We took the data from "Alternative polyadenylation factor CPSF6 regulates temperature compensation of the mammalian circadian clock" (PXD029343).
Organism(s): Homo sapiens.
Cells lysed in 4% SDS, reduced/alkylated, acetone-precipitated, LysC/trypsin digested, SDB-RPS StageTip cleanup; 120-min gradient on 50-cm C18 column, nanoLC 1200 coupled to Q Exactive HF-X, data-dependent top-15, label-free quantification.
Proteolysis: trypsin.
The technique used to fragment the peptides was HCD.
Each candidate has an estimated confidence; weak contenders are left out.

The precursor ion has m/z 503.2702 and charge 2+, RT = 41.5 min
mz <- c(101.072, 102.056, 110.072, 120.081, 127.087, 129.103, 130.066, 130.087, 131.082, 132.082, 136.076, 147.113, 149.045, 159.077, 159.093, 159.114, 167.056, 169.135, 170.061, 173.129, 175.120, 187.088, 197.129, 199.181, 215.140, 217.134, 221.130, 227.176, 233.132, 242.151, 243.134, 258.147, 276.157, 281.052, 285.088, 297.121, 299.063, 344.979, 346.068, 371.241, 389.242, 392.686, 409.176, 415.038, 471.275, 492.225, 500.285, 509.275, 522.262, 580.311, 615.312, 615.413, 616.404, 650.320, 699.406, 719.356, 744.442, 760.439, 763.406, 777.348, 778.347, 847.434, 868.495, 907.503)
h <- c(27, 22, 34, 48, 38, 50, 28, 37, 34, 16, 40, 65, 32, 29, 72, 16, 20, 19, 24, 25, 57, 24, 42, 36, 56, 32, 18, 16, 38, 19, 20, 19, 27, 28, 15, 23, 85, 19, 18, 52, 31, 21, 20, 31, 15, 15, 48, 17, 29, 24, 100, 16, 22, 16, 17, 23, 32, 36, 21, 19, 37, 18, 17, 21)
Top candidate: M(+15.99)DQLLLEK
Posterior probability: 0.85
Elemental formula: C43H76N10O15S; Calculated monoisotopic mass: 1004.5212 Da; Error: +4.6 ppm; Cleavages seen: 4 of 7; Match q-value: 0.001; Protein: Golgin subfamily B member 1 (GOLGB1, Q14789); Location: 878-885; Taxon: Homo sapiens; Precursor neutral mass: 1004.526 Da; Order not shown by the fragments: M1-Q3
Assigned peaks: y1 (147.113) | y1-H2O (129.103) | y1-NH3 (130.087) | y3 (389.242) | y2 (276.157) | immonium Q (101.072) | immonium E (102.056) | y2-H2O (258.147) | y5 (615.413)